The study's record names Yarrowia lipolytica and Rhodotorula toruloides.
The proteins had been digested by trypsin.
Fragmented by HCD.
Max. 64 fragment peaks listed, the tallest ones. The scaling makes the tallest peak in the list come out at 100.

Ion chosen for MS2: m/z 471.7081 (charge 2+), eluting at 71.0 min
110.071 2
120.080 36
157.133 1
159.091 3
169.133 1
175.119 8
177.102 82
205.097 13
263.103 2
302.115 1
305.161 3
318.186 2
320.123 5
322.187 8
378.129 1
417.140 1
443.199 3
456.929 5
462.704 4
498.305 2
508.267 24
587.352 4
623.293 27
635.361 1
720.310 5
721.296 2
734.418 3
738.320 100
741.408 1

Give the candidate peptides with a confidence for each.
GFDDWFR
Match confidence: 0.99

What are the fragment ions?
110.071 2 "none"
120.080 36 "imm F"
157.133 1 "none"
159.091 3 "imm W"
169.133 1 "none"
175.119 8 "y1"
177.102 82 "a2"
205.097 13 "b2"
263.103 2 "FD internal"
302.115 1 "b3-H2O"
305.161 3 "y2-NH3"
318.186 2 "none"
320.123 5 "b3"
322.187 8 "y2"
378.129 1 "FDD internal"
417.140 1 "b4-H2O"
443.199 3 "y6++"
456.929 5 "none"
462.704 4 "parent-H2O++"
498.305 2 "none"
508.267 24 "y3"
587.352 4 "none"
623.293 27 "y4"
635.361 1 "none"
720.310 5 "y5-H2O"
721.296 2 "y5-NH3"
734.418 3 "none"
738.320 100 "y5"
741.408 1 "none"